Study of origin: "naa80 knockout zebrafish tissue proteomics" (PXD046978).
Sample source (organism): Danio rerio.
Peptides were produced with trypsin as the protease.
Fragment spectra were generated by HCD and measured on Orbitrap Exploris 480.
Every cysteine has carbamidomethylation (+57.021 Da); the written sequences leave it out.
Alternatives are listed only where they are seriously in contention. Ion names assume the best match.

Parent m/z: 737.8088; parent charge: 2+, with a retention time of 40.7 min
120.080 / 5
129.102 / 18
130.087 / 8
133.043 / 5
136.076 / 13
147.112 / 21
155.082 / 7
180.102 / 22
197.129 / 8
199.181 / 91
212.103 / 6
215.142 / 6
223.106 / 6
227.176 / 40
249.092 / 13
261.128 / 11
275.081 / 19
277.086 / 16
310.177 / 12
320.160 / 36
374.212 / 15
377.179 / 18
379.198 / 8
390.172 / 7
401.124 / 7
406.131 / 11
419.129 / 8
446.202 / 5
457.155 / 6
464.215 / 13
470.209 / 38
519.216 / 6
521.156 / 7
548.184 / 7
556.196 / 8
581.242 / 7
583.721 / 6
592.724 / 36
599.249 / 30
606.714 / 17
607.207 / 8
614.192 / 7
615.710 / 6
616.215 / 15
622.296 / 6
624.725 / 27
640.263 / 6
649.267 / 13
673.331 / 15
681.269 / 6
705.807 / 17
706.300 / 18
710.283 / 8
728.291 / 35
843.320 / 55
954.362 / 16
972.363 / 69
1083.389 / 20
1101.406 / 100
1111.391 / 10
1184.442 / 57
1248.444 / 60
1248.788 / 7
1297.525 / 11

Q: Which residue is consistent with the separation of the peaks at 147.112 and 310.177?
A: That is a gap of 163.065, so it matches tyrosine (Y) (residue mass 163.063).

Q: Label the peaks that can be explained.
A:
- 1101.406: y8
- 199.181: a2
- 972.363: y7
- 1248.444: y9
- 1184.442: y9-CH4SO
- 843.320: y6
- 227.176: b2
- 470.209: y3
- 592.724: y9-CH4SO++
- 728.291: y5
- 599.249: y4
- 624.725: y9++
- 147.112: y1
- 1083.389: y8-H2O
- 129.102: y1-H2O
- 705.807: precursor-CH4SO++
- 277.086: internal M[Oxidation]E
- 954.362: y7-H2O
- 616.215: y9-NH3++
- 374.212: b3
- 136.076: immonium Y
- 649.267: y10-CH4SO++
- 249.092: internal M[Oxidation]E-CO
- 310.177: y2
- 261.128: internal LM[Oxidation]
- 406.131: internal M[Oxidation]EE
- 1297.525: y10-CH4SO
- 130.087: y1-NH3
- 710.283: y5-H2O
- 390.172: internal LM[Oxidation]E
- 581.242: y4-H2O
- 521.156: internal M[Oxidation]EED
- 519.216: internal LM[Oxidation]EE
- 681.269: y10++
- 133.043: immonium C(cam)

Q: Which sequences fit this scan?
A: LLM[Oxidation]EEDEECYK
Confidence: 99%

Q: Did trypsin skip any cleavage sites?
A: No missed sites.

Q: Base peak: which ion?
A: The ion y8 gives the peak at m/z 1101.406; it corresponds to the last 8 residues (EEDEECYK), charge 1+.